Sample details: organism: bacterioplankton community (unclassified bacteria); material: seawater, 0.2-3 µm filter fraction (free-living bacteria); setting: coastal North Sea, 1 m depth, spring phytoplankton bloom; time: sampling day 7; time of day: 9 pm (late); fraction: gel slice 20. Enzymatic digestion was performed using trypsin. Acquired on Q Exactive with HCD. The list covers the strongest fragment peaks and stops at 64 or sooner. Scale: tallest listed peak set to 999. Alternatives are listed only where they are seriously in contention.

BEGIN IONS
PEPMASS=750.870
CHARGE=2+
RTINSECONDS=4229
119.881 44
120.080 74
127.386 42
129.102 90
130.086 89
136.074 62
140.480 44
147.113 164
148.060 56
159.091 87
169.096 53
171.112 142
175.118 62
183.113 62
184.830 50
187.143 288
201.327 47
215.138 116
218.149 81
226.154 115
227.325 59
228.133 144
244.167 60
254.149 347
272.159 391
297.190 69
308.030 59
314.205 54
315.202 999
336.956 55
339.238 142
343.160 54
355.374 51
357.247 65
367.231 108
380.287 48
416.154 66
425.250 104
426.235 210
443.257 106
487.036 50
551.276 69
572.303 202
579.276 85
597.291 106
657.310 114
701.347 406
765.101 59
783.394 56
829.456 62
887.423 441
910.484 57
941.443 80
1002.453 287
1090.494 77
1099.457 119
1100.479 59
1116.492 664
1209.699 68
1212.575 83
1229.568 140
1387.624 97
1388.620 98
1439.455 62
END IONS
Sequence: LGTLNDWEEQPAK (almost certain, 99%)
Molecular formula: C66H101N17O23
Calculated monoisotopic mass: 1499.7256 Da
Intensity explained: 73%
Order not fixed by the main ion series: L1-G2
Peaks accounted for:
- 315.202: y3
- 1116.492: y9
- 887.423: y7
- 701.347: y6
- 272.159: b3
- 254.149: b3-H2O
- 187.143: int. TL-CO
- 1002.453: y8
- 426.235: y4-NH3
- 572.303: y5
- 147.113: y1
- 228.133: int. LN
- 171.112: b2
- 1229.568: y10
- 1099.457: y9-NH3
- 215.138: int. TL
- 657.310: y11-NH3²⁺
- 367.231: b4-H2O
- 443.257: y4
- 597.291: b6-NH3
- 425.250: y4-H2O
- 129.102: y1-H2O
- 130.086: y1-NH3
- 159.091: immonium W
- 218.149: y2
- 297.190: y3-H2O
- 416.154: int. NDW
- 244.167: a3
- 343.160: int. LND
- 169.096: int. PA